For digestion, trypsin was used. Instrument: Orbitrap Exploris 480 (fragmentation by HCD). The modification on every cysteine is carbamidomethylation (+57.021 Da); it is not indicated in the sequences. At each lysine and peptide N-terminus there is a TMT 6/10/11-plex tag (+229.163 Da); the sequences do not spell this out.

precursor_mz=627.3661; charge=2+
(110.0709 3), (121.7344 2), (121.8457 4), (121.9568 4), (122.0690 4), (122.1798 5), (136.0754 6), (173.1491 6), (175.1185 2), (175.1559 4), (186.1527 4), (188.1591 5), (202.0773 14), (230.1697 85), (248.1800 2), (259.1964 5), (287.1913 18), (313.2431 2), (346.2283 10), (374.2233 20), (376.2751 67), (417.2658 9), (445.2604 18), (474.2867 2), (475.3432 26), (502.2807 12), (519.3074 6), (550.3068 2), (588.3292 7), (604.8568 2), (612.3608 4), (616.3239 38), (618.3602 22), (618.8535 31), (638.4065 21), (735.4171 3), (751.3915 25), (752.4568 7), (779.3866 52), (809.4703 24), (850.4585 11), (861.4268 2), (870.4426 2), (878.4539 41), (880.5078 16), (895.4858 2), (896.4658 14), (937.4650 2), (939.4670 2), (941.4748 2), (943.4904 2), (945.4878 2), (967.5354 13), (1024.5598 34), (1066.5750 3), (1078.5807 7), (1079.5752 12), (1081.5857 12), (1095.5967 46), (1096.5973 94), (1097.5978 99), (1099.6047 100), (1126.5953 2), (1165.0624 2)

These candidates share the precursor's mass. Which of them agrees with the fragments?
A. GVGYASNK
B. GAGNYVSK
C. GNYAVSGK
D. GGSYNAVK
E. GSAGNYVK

Candidate E, GSAGNYVK.

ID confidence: 99%
Labelled peaks: 136.0754 is imm(Y) | 230.1697 is whole tag | 259.1964 is a(1) | 287.1913 is b(1) | 346.2283 is a(2) | 374.2233 is b(2) | 376.2751 is y(1) | 417.2658 is a(3) | 445.2604 is b(3) | 474.2867 is a(4) | 475.3432 is y(2) | 502.2807 is b(4) | 588.3292 is a(5) | 616.3239 is b(5) | 618.3602 is precursor-H2O(2+) | 618.8535 is precursor-NH3(2+) | 638.4065 is y(3) | 735.4171 is y(4)-NH3 | 751.3915 is a(6) | 779.3866 is b(6) | 809.4703 is y(5) | 850.4585 is a(7) | 861.4268 is b(7)-NH3 | 878.4539 is b(7) | 880.5078 is y(6) | 967.5354 is y(7)